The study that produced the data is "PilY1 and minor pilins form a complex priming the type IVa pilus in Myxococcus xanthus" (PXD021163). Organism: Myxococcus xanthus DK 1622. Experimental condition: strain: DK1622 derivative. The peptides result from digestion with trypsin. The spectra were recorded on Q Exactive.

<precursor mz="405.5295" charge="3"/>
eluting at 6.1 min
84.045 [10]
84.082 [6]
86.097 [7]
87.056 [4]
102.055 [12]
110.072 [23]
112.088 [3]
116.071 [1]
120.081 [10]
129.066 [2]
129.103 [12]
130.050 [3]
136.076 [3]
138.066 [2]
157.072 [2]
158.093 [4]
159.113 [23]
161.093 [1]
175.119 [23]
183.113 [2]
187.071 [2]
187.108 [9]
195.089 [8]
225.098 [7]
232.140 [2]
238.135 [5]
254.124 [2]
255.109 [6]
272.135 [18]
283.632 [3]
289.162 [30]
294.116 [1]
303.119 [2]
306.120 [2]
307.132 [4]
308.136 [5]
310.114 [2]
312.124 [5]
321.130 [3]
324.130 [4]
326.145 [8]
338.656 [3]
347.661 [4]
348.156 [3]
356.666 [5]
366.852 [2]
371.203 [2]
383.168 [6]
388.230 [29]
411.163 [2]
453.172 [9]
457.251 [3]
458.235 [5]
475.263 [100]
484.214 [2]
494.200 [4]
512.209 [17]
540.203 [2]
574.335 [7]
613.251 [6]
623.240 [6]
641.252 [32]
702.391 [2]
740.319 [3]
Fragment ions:
- 175.119: y1
- 289.162: y2
- 388.230: y3
- 475.263: y4
- 238.135: y4²⁺
- 574.335: y5
- 326.145: b3
- 383.168: b4
- 512.209: b5
- 641.252: b6
- 321.130: b6²⁺
- 740.319: b7
- 158.093: y1-NH3
- 272.135: y2-NH3
- 371.203: y3-NH3
- 457.251: y4-H2O
- 458.235: y4-NH3
- 308.136: b3-H2O
- 494.200: b5-H2O
- 623.240: b6-H2O
- 312.124: b6-H2O²⁺
- 161.093: a2
- 484.214: a5
- 159.113: VS-CO internal
- 187.071: GE internal
- 187.108: VS internal
- 195.089: HG internal
- 225.098: SH internal
- 306.120: HGE-H2O internal
- 324.130: HGE internal
- 411.163: SHGE internal
- 453.172: HGEE internal
- 84.045: imm E-H2O
- 87.056: imm N
- 102.055: imm E
- 110.072: imm H
- 112.088: imm R-NH3
Sequence: TSHGEEVSVNR - 99%
PTMs: none
Molecular formula: C48H79N17O20
Bond coverage: 8 of 10
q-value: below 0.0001
From protein: LarA-like N-terminal domain-containing protein (MXAN_1529, Q1DC42)
Precursor neutral mass: 1213.567 Da
Residues the ladder does not order: T1-H3